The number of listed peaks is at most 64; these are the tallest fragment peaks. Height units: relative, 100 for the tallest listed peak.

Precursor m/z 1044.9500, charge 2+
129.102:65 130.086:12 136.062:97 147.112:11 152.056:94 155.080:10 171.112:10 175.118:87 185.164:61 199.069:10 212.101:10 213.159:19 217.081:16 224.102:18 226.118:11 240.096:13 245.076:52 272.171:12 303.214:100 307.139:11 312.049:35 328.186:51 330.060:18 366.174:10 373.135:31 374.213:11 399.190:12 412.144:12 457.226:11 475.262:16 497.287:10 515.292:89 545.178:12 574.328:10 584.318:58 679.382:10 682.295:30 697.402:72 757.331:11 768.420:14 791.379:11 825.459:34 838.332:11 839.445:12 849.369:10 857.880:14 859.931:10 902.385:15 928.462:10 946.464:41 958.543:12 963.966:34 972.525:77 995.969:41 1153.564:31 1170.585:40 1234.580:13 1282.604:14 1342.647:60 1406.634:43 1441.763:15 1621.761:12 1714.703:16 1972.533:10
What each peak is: 147.11: y1 | 303.21: y2 | 515.29: y4 | 682.30: y5 | 213.16: b2 | 328.19: b3 | 457.23: b4 | 757.33: b7 | 129.10: y1-18 | 130.09: y1-17 | 497.29: y4-18 | 584.32: y5-98 | 697.40: y6-98 | 825.46: y7-98 | 972.53: y8-98 | 1234.58: y10-98 | 1406.63: y12-98 | 185.16: a2 | 995.97: prec-98^2 | 217.08: internal DE-28 | 245.08: internal DE | 373.14: internal DEQ
Possible identities:
  IVDEQGDM(ox)DFQIS(ph)PDRK [firm]
Elemental formula: C84H134N23O35PS
Monoisotopic mass: 2087.8871 Da
Error: -0.8 ppm
Matched intensity: 50%
Bond coverage: 8 of 16
From protein: Ankyrin-2 (Ank2, Q8C8R3)
Position in protein: 2078-2094
Precursor neutral mass: 2087.885 Da

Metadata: Sample organism: Mus musculus. The study tests whether the Src inhibitor peptide TAT-Cx43266-283 acts against lung cancer brain metastasis, using cancer stem cells from the murine LLC lung cancer line in vitro and as intracranial implants in immunocompetent mice. Phosphoproteomics of cells or brain tumour tissue was used to find signalling pathways changed by the peptide. Sample conditions: extract: phosphopeptides (titanium dioxide enrichment). The proteins underwent trypsin digestion. Recorded on Q Exactive.